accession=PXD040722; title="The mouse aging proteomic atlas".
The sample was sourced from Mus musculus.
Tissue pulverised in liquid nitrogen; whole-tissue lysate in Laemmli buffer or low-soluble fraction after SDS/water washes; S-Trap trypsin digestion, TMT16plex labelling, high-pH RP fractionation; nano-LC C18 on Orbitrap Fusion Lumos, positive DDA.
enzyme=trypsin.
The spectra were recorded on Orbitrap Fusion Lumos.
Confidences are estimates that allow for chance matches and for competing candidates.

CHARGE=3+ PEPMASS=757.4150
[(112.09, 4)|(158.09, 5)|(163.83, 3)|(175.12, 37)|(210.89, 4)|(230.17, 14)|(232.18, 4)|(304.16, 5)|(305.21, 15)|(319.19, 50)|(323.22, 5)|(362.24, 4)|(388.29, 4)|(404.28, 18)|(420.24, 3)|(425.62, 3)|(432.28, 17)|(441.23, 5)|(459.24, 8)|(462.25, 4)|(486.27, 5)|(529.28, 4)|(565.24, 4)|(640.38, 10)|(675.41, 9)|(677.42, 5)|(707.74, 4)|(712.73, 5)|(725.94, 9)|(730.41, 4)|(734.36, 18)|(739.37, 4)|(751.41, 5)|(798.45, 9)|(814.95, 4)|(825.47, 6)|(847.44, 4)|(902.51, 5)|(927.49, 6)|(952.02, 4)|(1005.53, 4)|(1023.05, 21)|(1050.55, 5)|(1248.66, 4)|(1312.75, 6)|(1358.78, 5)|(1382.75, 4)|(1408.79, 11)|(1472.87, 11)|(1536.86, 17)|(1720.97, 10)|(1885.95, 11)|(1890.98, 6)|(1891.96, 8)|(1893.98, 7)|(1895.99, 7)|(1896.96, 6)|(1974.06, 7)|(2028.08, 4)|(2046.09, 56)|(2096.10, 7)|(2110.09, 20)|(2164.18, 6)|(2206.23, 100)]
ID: (+304.21)-GQEDLK(+304.21)EQLAM(+15.99)VER (confidence 0.99)
Matched intensity: 30%
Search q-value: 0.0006
Measured neutral mass: 2269.223 Da
Residues whose order the peaks leave open: Q2-D4, M11-V12
Fragment matches: imm R-17 at 112.09 | y1-17 at 158.09 | y1 at 175.12 | y2 at 304.16 | tag ion at 305.21 | b1 at 362.24 | y4-64 at 486.27 | b6^2 at 640.38 | b4 at 734.36 | parent-18^3 at 751.41 | y7-64 at 798.45 | b9^2 at 825.47 | b5 at 847.44 | y8-64 at 927.49 | b7 at 1408.79 | y10-64 at 1472.87 | b8 at 1536.86 | b10 at 1720.97 | y13-18 at 1890.98 | y13-17 at 1891.96 | b13 at 2096.10